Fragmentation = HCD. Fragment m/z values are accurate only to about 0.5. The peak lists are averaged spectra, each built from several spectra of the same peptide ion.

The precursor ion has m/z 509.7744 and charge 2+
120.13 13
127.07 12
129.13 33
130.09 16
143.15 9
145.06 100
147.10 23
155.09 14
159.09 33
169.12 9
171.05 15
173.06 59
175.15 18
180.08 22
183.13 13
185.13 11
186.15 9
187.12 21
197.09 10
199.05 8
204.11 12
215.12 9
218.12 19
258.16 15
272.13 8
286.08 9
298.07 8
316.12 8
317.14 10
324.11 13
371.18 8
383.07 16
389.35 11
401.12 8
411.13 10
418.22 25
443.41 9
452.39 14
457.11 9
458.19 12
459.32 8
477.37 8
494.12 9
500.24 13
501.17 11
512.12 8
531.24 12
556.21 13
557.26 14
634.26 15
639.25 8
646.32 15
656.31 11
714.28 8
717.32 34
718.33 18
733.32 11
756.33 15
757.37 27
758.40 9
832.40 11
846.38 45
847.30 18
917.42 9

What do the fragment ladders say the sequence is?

The precursor has m/z 509.7744 and charge 2+, which gives a neutral mass of 1017.534 Da.

The y ions, taken from the C-terminus, build up from water plus a proton (19.018):
y1 147.10: +128.08 = K/Q
y2 218.12: +71.02 = A
y3 317.14: +99.02 = V
y4 418.22: +101.08 = T
y5 531.24: +113.02 = L/I
y6 646.32: +115.08 = D
y7 717.32: +71.00 = A
y8 846.38: +129.06 = E
y9 917.42: +71.04 = A
Intact peptide (MH+) less the final y ion: 101.12 = T

The peptide assignment is TAEADITVAK, for which the calculated mass is 1017.534 Da. Telling L from I or K from Q takes more than these masses.

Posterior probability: 0.99
Peak annotations:
ion	m/z
y1-18	129.13
a2	145.06
y1	147.10
b2-18	155.09
b2	173.06
y2	218.12
y3	317.14
y4	418.22
y5	531.24
y6	646.32
y7	717.32
y7 13C	718.33
y8	846.38
y8 13C	847.30
y9	917.42